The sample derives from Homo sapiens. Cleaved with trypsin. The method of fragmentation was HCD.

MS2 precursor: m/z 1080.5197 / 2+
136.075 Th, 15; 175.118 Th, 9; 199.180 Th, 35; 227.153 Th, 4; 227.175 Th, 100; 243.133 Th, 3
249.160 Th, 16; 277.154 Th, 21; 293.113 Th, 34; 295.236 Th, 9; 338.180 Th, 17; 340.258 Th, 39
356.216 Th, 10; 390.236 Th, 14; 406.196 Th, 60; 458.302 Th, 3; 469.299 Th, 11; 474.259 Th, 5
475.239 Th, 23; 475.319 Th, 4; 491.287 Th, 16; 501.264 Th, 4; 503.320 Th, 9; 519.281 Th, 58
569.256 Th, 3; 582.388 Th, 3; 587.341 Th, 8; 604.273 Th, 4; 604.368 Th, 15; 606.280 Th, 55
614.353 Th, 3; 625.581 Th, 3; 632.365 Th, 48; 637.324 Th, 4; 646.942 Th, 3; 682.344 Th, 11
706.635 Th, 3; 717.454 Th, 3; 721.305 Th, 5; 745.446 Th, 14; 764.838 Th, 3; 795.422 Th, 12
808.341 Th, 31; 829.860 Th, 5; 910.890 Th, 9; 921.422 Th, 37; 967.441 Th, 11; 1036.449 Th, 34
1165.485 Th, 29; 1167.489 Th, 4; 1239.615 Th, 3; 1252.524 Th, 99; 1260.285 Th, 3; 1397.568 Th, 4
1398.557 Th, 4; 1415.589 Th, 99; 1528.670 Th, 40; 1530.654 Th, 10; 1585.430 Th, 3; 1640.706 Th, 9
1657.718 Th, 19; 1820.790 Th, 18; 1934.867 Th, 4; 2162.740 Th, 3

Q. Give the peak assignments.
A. y1 +R 175.118, y2 +Y 338.180, y3 +H 475.239, y4 +M 606.280, y5 +D 721.305, y6 +S 808.341, y7 +L 921.422, y8 +D 1036.449, y9 +E 1165.485, y10 +S 1252.524, y11 +Y 1415.589, y12 +L 1528.670, y12++ 764.838, y13 +E 1657.718, y14 +Y 1820.790, y14++ 910.890, y15++ +I 967.441, b2 +IL 227.175, b3 +I 340.258, b4 +Y 503.320, b5 +E 632.365, b6 +L 745.446, b10 1239.615, y11-H2O 1397.568, y11-NH3 1398.557, b5-H2O 614.353, a2 199.180, a5 604.368, a6 717.454, EL internal 243.133, IY-CO internal 249.160, IY internal 277.154, YE internal 293.113, LIY internal 390.236, IYE internal 406.196, LIYE internal 519.281, YELY internal 569.256, Imm-Y 136.075

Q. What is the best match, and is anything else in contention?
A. ILIYELYSEDLSDMHYR [0.99]

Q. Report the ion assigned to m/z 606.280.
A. m/z 606.280: y4, the last 4 residues (MHYR), charge 1+.

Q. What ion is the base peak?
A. m/z 227.175: b2, the first 2 residues (IL), charge 1+.